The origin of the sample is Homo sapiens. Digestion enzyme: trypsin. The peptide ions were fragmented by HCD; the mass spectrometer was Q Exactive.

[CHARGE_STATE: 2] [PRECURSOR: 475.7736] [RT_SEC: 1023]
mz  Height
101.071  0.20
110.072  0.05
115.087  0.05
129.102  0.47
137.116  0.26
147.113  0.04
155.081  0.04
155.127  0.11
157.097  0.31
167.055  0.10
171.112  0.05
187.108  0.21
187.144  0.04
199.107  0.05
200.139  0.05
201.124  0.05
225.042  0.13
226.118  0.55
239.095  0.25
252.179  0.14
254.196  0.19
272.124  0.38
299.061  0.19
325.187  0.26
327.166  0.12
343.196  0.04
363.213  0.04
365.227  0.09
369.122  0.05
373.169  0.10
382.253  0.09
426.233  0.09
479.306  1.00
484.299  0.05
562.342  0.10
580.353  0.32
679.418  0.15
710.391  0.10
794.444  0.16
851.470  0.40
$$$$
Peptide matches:
1. VGDVTPQVK(+8.01): 99%
Modified residues: a heavy SILAC label on K9; Theoretical neutral mass: 949.5324 Da; Share of listed intensity explained: 78%; Precursor neutral mass: 949.533 Da; Order not shown by the fragments: none
Interpreted peaks: 101.071 [imm Q], 129.102 [a(2)], 137.116 [y(1)-H2O], 155.127 [y(1)], 157.097 [b(2)], 171.112 [internal-TP-CO], 199.107 [internal-TP], 201.124 [internal-VT], 226.118 [internal-PQ], 254.196 [y(2)], 272.124 [b(3)], 325.187 [internal-PQV], 327.166 [internal-TPQ], 365.227 [y(3)-NH3], 373.169 [internal-GDVT], 382.253 [y(3)], 426.233 [y(8)++], 479.306 [y(4)], 562.342 [y(5)-H2O], 580.353 [y(5)], 679.418 [y(6)], 794.444 [y(7)], 851.470 [y(8)]